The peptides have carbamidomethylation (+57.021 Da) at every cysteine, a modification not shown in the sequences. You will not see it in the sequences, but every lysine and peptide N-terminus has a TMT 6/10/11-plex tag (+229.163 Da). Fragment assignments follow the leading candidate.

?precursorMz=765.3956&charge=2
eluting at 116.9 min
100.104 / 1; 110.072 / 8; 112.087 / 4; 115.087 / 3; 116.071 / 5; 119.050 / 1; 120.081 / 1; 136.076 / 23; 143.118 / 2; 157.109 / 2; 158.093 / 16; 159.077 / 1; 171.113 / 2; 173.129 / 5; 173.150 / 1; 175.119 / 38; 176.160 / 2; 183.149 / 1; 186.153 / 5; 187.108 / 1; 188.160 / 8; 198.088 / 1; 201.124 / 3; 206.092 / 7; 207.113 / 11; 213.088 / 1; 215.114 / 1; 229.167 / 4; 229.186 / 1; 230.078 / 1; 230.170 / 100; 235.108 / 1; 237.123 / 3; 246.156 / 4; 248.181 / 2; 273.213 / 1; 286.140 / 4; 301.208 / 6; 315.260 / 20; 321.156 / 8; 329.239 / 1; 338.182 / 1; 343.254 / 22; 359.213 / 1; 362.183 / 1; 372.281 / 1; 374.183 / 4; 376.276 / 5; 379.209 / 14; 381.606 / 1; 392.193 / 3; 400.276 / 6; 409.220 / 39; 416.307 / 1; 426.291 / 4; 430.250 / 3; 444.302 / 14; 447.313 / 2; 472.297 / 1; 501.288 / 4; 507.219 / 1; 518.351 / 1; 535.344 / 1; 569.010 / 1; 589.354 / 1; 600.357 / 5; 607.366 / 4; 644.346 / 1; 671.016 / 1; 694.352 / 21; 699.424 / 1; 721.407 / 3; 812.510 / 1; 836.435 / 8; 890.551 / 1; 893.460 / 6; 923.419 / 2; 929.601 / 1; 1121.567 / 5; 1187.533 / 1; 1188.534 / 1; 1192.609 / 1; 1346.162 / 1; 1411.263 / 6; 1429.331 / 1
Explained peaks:
whole tag 230.17
y3 409.22
y1 175.12
Y immonium 136.08
b1 343.25
y6 694.35
a1 315.26
y1-NH3 158.09
b2 444.30
int AY-CO 207.11
b5 836.44
y2-NH3 321.16
b6 893.46
b8 1121.57
b3 607.37
b2-H2O 426.29
R-NH3 immonium 112.09
int DGL 286.14
y3-NH3 392.19
b4 721.41
int GL-CO 143.12
int GL 171.11
y8 923.42
y1-H2O 157.11
y10 13C 1188.53
y2 338.18
y4-NH3 507.22
b3-H2O 589.35
a2 416.31
int AY 235.11
b9 1192.61
y10 1187.53
int ND 230.08
Assignment: ITYNDGLDAYR
Chance of being right: 0.99
Could also be: -
Modifications: only the fixed ones
Theoretical neutral mass: 1528.7725 Da
Mass error: +2.7 ppm
Matched intensity: 72%
Precursor neutral mass: 1528.777 Da
Stretches of unproven order: L7-D8

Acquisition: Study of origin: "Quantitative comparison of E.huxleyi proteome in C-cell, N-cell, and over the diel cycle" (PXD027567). The biological material was derived from Emiliania huxleyi. Protease: trypsin. Run on Q Exactive HF, fragmented with HCD.